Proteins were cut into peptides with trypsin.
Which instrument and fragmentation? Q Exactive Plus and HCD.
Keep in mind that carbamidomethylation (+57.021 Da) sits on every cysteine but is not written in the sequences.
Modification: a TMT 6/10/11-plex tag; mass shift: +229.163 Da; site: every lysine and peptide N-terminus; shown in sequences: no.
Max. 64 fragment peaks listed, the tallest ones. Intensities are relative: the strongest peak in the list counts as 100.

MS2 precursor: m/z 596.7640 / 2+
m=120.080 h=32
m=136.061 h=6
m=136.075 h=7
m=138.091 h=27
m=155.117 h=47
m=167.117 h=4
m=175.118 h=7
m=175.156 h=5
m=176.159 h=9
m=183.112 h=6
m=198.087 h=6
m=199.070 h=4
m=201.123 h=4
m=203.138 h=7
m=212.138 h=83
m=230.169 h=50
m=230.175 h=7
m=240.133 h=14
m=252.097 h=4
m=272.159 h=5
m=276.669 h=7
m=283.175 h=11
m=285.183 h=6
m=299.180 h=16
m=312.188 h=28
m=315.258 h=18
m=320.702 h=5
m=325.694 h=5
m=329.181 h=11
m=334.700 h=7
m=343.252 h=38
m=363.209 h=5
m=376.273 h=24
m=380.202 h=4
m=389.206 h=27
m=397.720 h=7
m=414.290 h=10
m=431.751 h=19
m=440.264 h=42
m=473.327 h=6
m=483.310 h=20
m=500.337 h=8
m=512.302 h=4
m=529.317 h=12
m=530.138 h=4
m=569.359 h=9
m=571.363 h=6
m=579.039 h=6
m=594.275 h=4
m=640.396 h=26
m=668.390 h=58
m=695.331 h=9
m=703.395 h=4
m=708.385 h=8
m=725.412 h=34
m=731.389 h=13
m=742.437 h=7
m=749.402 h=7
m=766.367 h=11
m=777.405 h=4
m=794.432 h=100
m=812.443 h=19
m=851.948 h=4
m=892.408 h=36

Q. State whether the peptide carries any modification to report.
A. Yes, specifically phosphorylation on S3 and phosphorylation on S7.

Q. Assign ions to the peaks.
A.
203.14,y_2 +IA
343.25,b_1 +I
414.29,b_2 +A
695.33,b_4 +S[Phospho]N
766.37,b_5 +A
272.16,y_3-H3PO4
329.18,y_4-H3PO4
483.31,b_3-H3PO4
668.39,b_5-H3PO4
725.41,b_6-H3PO4
892.41,b_7-H3PO4
315.26,a_1
230.17,whole tag

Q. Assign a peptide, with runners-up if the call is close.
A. IAS[Phospho]NAGS[Phospho]IA
Estimated probability: 99%

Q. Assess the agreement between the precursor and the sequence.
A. The m/z should be 596.7643 in theory, so the error is -0.5 ppm.

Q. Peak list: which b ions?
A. b1, b2, b4 and b5.